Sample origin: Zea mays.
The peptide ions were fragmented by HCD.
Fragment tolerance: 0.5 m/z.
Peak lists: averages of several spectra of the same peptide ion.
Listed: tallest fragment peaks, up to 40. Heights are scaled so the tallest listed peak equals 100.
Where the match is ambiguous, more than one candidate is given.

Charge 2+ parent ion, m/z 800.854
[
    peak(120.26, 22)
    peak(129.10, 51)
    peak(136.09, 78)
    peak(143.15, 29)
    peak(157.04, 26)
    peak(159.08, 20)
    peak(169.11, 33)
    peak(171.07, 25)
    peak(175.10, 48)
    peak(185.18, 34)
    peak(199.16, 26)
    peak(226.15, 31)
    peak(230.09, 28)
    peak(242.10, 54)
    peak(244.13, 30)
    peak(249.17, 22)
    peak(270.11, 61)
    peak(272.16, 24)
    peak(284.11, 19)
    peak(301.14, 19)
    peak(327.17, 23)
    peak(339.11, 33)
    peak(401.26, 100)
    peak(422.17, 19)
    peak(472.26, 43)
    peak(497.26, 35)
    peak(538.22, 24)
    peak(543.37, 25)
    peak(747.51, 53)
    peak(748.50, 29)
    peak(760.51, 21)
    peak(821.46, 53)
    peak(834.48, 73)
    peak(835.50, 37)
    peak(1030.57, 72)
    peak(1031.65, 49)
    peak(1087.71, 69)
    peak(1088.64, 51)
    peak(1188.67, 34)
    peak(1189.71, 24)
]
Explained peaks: 175.10 y1 +R, 401.26 y3 +PE, 472.26 y4 +A, 543.37 y5 +A, 747.51 y7 +GF, 834.48 y8 +S, 1030.57 y10 +PV, 1087.71 y11 +G, 1188.67 y12 +T, 120.26 immonium F, 748.50 y7 iso1, 835.50 y8 iso1, 1031.65 y10 iso1, 1088.64 y11 iso1, 1189.71 y12 iso1
Putative peptide: GS(+79.97)TSTGPVSGFAAPER
P(correct): 40%
Not ruled out: GSTS(+79.97)TGPVSGFAAPER (confidence 30%); GST(+79.97)STGPVSGFAAPER (confidence 20%)